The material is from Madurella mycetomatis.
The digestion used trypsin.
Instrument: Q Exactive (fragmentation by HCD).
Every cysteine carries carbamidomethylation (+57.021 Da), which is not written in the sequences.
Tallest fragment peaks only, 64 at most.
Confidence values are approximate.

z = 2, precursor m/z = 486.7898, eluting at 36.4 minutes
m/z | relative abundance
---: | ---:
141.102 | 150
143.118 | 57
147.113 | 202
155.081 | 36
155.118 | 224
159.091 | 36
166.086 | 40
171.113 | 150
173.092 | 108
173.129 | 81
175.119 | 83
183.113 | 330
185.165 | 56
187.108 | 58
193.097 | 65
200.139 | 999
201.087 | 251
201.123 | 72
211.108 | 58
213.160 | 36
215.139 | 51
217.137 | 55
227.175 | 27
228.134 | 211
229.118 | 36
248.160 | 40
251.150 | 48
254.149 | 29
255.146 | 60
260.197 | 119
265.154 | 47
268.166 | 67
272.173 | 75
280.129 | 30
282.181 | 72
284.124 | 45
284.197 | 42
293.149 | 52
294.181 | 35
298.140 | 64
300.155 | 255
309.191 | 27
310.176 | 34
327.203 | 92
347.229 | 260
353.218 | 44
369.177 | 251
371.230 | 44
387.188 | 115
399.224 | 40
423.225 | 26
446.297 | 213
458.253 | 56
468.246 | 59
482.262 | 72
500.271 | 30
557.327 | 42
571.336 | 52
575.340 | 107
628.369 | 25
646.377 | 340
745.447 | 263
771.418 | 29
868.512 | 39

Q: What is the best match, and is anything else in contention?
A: {"NLVAEVSIK": "firm, 99%"}

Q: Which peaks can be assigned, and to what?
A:
ion	m/z
int. VA-CO	143.118
y1	147.113
int. VA	171.113
int. AE-CO	173.092
int. SI-CO	173.129
int. SI-H2O	183.113
int. LV-CO	185.165
int. VS	187.108
a2	200.139
int. AE	201.087
int. SI	201.123
b2-NH3	211.108
int. LV	213.160
y4-NH3++	215.139
b2	228.134
int. EV	229.118
y2	260.197
int. LVA	284.197
int. VAE	300.155
b3-H2O	309.191
b3-NH3	310.176
b3	327.203
y3	347.229
int. AEVS	387.188
int. VAEV	399.224
y4	446.297
y5-H2O	557.327
y5	575.340
y6-H2O	628.369
y6	646.377
y7	745.447

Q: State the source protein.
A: Pyrimidine-specific carbamoyl phosphate synthase-aspartate carbamoyl transferase (MMYC01_201865, A0A175WE74), residues 205 to 213 (shared; other genes: 1).